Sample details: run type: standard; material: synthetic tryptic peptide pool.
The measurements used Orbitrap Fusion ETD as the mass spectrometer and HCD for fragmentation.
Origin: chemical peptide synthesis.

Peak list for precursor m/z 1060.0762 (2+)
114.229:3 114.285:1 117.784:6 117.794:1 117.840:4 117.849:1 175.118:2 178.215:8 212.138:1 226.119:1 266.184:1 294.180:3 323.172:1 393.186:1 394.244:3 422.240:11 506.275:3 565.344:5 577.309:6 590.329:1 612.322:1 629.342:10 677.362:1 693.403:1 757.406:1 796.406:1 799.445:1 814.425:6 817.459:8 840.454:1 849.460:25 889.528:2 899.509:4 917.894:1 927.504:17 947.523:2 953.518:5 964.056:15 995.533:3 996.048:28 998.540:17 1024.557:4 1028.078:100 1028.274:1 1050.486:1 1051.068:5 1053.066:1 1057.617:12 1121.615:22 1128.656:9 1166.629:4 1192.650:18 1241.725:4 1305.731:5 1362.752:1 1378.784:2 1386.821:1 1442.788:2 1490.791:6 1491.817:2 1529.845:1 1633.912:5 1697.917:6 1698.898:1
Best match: AGPPVPASHIAPAPVQPPM(+15.99)IR
Reliability: 99%
Runners-up: n/a
Elemental formula: C96H155N27O25S | Intensity explained: 89% | Bond coverage: 14 of 20 | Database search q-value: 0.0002 | Residues whose order the peaks leave open: A1-G2, P6-A7, P14-V15, P17-I20
Fragment matches:
114.229 3 none
114.285 1 none
117.784 6 none
117.794 1 none
117.840 4 none
117.849 1 none
175.118 2 y1
178.215 8 none
212.138 1 none
226.119 1 b3
266.184 1 none
294.180 3 internal-PPV
323.172 1 b4
393.186 1 internal-PASH
394.244 3 a5
422.240 11 b5
506.275 3 internal-PASHI
565.344 5 y5-CH4SO
577.309 6 internal-PASHIA
590.329 1 b7
612.322 1 y5-NH3
629.342 10 y5
677.362 1 b8
693.403 1 y6-CH4SO
757.406 1 y6
796.406 1 b9-H2O
799.445 1 none
814.425 6 b9
817.459 8 y16-CH4SO++
840.454 1 y16-H2O++
849.460 25 y16++
889.528 2 y8-CH4SO
899.509 4 a10
917.894 1 none
927.504 17 b10
947.523 2 y18++
953.518 5 y8
964.056 15 y19-CH4SO++
995.533 3 none
996.048 28 y19++
998.540 17 b11
1024.557 4 y9
1028.078 100 precursor-CH4SO++
1028.274 1 none
1050.486 1 none
1051.068 5 precursor-H2O++
1053.066 1 none
1057.617 12 y10-CH4SO
1121.615 22 y10
1128.656 9 y11-CH4SO
1166.629 4 b13
1192.650 18 y11
1241.725 4 y12-CH4SO
1305.731 5 y12
1362.752 1 b15
1378.784 2 y13-CH4SO
1386.821 1 none
1442.788 2 y13
1490.791 6 none
1491.817 2 none
1529.845 1 none
1633.912 5 y16-CH4SO
1697.917 6 y16
1698.898 1 y16 isotope